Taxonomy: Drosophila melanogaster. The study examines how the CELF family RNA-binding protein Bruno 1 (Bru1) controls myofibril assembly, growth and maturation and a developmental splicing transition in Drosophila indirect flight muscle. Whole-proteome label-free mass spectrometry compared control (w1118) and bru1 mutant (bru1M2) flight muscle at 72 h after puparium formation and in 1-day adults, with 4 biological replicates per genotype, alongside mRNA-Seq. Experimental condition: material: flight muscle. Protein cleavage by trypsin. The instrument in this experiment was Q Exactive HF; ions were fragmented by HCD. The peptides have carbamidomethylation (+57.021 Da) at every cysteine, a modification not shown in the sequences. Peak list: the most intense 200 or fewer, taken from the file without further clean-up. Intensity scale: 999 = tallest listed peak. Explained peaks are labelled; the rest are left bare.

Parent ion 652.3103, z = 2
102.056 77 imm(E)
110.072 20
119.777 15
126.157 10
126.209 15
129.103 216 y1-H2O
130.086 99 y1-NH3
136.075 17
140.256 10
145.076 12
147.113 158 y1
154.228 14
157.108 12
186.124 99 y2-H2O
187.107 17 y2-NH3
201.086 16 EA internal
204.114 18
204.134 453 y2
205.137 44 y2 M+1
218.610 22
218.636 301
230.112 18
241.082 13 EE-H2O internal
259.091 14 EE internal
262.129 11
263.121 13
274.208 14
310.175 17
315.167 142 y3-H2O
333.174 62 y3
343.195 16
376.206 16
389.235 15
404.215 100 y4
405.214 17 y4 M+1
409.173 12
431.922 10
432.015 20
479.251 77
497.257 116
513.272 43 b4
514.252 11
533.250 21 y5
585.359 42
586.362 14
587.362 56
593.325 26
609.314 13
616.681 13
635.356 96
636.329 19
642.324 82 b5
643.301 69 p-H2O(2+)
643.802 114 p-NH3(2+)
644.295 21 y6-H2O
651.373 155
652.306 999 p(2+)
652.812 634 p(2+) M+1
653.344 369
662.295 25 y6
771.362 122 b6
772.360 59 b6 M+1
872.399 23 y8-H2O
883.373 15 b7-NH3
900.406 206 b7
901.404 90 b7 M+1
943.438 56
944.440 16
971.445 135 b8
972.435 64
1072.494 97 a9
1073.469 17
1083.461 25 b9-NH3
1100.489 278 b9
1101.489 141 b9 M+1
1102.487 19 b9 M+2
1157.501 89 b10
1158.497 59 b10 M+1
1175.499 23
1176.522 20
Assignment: REQVEEEAEGK
P(correct): 99%
Modifications: none
Mass error: +0.7 ppm
Termini: one end was not made by the enzyme
Residues whose order the peaks leave open: R1-V4